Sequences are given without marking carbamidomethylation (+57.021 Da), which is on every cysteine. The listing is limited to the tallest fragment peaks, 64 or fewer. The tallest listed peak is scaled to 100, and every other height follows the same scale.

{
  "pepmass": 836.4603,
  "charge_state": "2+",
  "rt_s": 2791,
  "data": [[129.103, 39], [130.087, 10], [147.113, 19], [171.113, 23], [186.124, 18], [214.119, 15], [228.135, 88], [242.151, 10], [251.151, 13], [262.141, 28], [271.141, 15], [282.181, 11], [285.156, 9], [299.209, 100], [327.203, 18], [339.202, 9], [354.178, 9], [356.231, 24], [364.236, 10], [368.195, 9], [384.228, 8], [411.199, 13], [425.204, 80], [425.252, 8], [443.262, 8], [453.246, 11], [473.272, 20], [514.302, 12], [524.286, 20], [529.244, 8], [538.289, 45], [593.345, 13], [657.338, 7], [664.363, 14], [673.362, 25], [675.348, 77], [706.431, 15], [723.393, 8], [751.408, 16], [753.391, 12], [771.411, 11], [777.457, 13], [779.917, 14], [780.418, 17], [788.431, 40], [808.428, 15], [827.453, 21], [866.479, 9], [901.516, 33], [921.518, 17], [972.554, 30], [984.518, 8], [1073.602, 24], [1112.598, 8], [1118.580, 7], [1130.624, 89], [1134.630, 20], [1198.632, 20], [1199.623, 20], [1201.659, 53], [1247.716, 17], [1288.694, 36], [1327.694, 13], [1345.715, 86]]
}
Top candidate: LGGVGSAGTALLHIYDK
Confidence in the match: very high, 99%
Monoisotopic mass: 1670.8992 Da | Intensity explained: 80% | Bond coverage: 16 of 16 | Taxon: Homo sapiens | Measured neutral mass: 1670.906 Da | Order not fixed by the main ion series: none
Peak identities:
| m/z | ion |
|---|---|
| 129.103 | y1-H2O |
| 130.087 | y1-NH3 |
| 147.113 | y1 |
| 171.113 | b2 |
| 214.119 | GGV internal |
| 228.135 | b3 |
| 251.151 | LH internal |
| 262.141 | y2 |
| 271.141 | GGVG internal |
| 299.209 | a4 |
| 327.203 | b4 |
| 356.231 | a5 |
| 364.236 | LLH internal |
| 384.228 | b5 |
| 425.204 | y3 |
| 453.246 | b6-H2O |
| 524.286 | b7-H2O |
| 529.244 | HIYD internal |
| 538.289 | y4 |
| 657.338 | y5-H2O |
| 673.362 | y13^2 |
| 675.348 | y5 |
| 751.408 | y15^2 |
| 753.391 | b10-H2O |
| 779.917 | y16^2 |
| 780.418 | y16^2 13C |
| 788.431 | y6 |
| 827.453 | parent-H2O^2 |
| 866.479 | b11-H2O |
| 901.516 | y7 |
| 972.554 | y8 |
| 1073.602 | y9 |
| 1130.624 | y10 |
| 1134.630 | b13 |
| 1201.659 | y11 |
| 1247.716 | b14 |
| 1288.694 | y12 |
| 1327.694 | y13-H2O |
| 1345.715 | y13 |

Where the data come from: Material from Homo sapiens was analysed. Acquired with HCD fragmentation.